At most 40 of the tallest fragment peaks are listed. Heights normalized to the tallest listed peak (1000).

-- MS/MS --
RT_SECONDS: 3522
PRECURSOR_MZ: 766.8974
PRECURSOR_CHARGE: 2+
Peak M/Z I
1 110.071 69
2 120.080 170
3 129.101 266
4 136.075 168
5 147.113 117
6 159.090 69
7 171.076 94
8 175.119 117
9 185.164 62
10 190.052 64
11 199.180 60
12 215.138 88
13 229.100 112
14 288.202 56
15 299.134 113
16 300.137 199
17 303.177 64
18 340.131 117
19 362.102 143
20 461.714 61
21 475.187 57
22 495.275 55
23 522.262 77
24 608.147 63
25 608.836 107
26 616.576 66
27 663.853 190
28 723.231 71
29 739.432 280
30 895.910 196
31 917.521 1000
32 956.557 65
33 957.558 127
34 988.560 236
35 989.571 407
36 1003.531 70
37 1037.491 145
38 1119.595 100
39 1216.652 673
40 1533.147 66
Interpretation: TSQPMAPGVFLTQR - 0.90
Calculated monoisotopic mass: 1531.7817 Da | Bonds covered: 6 of 13 | Source protein: Lysine-specific demethylase PHF2 (PHF2, O75151)
Annotated peaks:
mz,ion
120.080,imm F
171.076,b2-18
175.119,y1
215.138,LT internal
229.100,PM internal
299.134,b3-18
300.137,PMA internal
303.177,y2
608.836,y11^2
663.853,y12-18^2
917.521,y8
988.560,y9
1119.595,y10
1216.652,y11

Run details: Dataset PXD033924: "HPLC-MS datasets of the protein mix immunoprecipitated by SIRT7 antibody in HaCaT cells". Sample: Homo sapiens. Experimental condition: strain: HaCaT; material: keratinocyte cell lysate; medium: DMEM with 10% fetal bovine serum. The proteins were cleaved with trypsin. Fragmentation: HCD; instrument: Orbitrap Fusion.